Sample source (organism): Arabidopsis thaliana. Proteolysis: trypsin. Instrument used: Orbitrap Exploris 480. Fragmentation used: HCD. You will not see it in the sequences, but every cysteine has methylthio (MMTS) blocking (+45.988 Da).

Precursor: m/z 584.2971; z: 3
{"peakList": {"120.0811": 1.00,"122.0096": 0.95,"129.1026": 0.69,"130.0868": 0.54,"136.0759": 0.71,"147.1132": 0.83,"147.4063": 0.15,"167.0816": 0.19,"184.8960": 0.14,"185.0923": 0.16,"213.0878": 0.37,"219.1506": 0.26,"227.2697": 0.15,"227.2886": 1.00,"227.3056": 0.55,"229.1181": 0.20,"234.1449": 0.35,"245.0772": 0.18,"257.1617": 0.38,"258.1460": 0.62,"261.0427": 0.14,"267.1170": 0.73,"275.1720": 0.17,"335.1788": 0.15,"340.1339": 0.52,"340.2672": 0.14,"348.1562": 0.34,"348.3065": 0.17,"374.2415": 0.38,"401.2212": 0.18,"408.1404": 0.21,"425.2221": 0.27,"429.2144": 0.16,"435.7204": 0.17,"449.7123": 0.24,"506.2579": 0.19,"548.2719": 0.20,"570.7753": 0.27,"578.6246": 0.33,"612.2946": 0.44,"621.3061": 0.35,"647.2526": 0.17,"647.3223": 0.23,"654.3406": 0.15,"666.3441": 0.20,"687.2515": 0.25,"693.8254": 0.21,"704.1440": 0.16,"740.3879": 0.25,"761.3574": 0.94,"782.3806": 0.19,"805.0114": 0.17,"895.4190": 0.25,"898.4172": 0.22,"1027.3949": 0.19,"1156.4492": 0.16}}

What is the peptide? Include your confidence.
* DRDFLNHLETYLSK, probability 0.99

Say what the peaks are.
120.08 is F immonium; 129.10 is y1-H2O; 130.09 is y1-NH3; 136.08 is Y immonium; 147.11 is y1; 234.14 is y2; 449.71 is b7²⁺; 506.26 is b8²⁺; 570.78 is b9²⁺; 578.62 is precursor-NH3³⁺; 612.29 is b10-H2O²⁺; 621.31 is b10²⁺; 647.32 is b5; 693.83 is b11-H2O²⁺; 740.39 is y6; 761.36 is b6; 898.42 is b7

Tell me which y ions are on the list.
y1, y2 and y6.

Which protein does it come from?
Peroxisomal membrane protein 11A (PEX11A, Q9FZF1), residues 14 to 27; the same sequence is also encoded elsewhere (other genes: 4).

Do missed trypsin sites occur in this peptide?
The sequence shows 1: after R2.

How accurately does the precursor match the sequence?
Since the calculated m/z is 584.2968, the error works out to +0.5 ppm.